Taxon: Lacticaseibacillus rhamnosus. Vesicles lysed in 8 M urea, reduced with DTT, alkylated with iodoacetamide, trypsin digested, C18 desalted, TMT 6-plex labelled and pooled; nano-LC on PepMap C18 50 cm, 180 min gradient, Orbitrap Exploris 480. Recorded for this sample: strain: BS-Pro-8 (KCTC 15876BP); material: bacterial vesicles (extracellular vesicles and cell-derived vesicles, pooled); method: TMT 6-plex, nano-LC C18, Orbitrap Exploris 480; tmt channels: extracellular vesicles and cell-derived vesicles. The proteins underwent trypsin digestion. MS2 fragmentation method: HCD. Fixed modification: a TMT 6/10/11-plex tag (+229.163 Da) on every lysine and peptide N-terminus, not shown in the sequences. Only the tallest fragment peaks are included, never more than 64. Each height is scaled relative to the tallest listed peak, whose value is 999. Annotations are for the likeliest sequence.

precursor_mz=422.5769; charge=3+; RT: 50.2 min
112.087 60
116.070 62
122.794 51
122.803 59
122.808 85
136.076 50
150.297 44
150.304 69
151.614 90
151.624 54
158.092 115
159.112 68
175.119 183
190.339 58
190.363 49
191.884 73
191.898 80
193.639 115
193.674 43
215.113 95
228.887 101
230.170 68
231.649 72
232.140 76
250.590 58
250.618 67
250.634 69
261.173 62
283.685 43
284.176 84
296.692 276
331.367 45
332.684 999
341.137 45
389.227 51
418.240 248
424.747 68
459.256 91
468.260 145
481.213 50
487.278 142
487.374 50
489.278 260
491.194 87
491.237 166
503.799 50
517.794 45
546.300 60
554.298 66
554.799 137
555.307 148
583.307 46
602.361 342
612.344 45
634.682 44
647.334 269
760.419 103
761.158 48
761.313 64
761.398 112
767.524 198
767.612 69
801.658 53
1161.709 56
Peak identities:
| m/z | ion |
|---|---|
| 175.119 | y1 |
| 232.140 | y2 |
| 418.240 | y4 |
| 489.278 | y5 |
| 602.361 | y6 |
| 193.639 | b1++ |
| 332.684 | b3++ |
| 389.227 | b4++ |
| 424.747 | b5++ |
| 468.260 | b6++ |
| 517.794 | b7++ |
| 546.300 | b8++ |
| 158.092 | y1-NH3 |
| 215.113 | y2-NH3 |
| 647.334 | b3-NH3 |
| 760.419 | b4-NH3 |
| 459.256 | b6-H2O++ |
| 112.087 | immonium R-NH3 |
| 136.076 | immonium Y |
| 230.170 | cleaved tag |
Match: RYDLASVGR
How sure: 99%
PTMs: only the fixed ones; Precursor mass error: -0.2 ppm; Source protein: DNA-directed RNA polymerase subunit beta (rpoB, A0AAQ2MYH5); Protein's organism: Lacticaseibacillus rhamnosus; Neutral mass: 1264.709 Da